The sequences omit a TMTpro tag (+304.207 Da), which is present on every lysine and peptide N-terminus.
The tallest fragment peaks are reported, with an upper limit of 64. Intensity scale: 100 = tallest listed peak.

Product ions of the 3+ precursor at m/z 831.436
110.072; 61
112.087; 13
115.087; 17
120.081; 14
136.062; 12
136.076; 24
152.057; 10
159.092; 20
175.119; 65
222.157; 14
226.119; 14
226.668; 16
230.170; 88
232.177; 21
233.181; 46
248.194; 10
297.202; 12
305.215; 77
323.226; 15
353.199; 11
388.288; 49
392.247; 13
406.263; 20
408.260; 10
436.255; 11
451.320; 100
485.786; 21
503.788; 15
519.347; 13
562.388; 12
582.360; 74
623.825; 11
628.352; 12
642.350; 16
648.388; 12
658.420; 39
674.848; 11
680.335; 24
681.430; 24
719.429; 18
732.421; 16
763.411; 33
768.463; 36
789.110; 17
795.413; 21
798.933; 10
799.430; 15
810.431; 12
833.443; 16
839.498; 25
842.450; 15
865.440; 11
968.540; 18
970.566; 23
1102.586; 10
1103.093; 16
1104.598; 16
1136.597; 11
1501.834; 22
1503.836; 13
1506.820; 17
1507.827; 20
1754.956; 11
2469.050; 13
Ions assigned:
y1 451.32
cleaved tag 305.22
y2 582.36
b3-NH3 658.42
y4 768.46
y5 839.50
y3 681.43
b6-CH4SO 970.57
b1 406.26
y6 968.54
b2 519.35
imm(R-NH3) 112.09
Putative peptide: TIRPM(ox)DM(ox)ETIEASVMK - high, 99%
Modified residues: oxidation on M5 and oxidation on M7
Molecular formula: C93[13C]14H184N22[15N]4O34S3
Monoisotopic mass: 2491.2981 Da
Backbone bonds with an ion: 8 of 15
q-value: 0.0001
Protein match: Pyruvate dehydrogenase E1 component subunit beta, mitochondrial (PDHB, P11177)
Measured neutral mass: 2491.286 Da
Order not fixed by the main ion series: R3-I10

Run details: The sample material stems from Homo sapiens. The sample: strain: LNCaP; material: nuclear lysate. Proteins were digested with trypsin. For these measurements the instrument was Orbitrap Exploris 480 and fragmentation was done by HCD.